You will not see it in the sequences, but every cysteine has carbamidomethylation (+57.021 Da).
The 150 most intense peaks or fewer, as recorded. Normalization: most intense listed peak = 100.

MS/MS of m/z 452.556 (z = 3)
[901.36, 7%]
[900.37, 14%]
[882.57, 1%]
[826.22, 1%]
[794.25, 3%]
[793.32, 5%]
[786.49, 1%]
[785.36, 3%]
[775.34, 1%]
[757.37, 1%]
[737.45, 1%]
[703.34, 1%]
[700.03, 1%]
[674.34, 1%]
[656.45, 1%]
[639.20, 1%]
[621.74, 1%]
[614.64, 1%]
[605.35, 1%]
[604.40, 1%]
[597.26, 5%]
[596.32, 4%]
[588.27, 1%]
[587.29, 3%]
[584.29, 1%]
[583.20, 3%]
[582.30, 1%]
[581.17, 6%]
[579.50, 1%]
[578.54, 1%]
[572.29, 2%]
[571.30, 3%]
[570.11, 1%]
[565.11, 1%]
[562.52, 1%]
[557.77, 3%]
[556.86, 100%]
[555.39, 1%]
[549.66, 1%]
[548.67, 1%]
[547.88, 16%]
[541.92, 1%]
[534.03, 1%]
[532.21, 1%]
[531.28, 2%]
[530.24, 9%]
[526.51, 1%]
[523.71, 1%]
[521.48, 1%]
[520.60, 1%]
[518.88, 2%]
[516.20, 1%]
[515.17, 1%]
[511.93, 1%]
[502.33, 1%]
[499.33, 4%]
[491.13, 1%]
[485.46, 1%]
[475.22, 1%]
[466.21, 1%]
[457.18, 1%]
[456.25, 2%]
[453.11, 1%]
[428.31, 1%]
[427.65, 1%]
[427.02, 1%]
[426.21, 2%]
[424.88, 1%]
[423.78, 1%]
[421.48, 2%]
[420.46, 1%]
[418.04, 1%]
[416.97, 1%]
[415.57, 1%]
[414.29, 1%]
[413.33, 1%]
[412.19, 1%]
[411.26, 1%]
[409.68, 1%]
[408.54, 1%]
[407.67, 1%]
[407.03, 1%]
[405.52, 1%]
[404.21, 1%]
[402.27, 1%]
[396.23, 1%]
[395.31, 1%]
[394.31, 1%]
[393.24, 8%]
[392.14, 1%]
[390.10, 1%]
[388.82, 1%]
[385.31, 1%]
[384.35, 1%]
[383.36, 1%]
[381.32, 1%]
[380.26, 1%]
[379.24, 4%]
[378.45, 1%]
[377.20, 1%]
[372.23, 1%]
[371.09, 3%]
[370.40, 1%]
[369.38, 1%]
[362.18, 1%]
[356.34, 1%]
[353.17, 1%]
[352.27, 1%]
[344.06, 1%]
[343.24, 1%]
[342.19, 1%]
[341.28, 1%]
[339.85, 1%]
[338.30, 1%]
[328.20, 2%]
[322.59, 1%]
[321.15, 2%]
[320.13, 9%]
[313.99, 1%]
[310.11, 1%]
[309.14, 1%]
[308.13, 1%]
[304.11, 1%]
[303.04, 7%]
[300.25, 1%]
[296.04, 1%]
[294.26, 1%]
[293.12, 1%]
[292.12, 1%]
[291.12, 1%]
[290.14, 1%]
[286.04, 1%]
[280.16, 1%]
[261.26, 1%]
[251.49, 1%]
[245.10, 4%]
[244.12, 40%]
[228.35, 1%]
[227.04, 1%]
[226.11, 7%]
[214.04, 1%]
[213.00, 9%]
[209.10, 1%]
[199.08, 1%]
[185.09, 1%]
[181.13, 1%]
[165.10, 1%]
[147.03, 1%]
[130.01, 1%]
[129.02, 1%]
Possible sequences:
- YRPLGS[-18.0106]EDPDPK 55%
- YRPLGSE[-18.0106]DPDPK 35%
Measured neutral mass: 1354.646 Da
Assignments, assuming the first: 244.12 y2 +PK; 456.25 y4 +PD; 571.30 y5 +D; 518.88 y10++; 320.13 b2 +YR; 530.24 b4 +PL; 587.29 b5 +G; 785.36 b7 +S[-18.0106]E; 393.24 b7++; 900.37 b8 +D; 499.33 b9++ +P; 556.86 b10++ +D; 226.11 y2-H2O; 303.04 b2-NH3; 547.88 b10-H2O++; 596.32 b11-H2O++; 531.28 b4 isotope; 588.27 b5 isotope; 786.49 b7 isotope; 901.36 b8 isotope

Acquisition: Species listed for the study: Mus musculus and Rattus norvegicus. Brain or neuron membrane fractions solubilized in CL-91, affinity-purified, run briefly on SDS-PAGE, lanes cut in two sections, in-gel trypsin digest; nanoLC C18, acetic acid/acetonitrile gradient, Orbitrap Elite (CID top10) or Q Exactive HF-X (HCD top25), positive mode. The proteins were cleaved with trypsin. Fragment ions were generated by CID. Fragment tolerance: 0.5 m/z.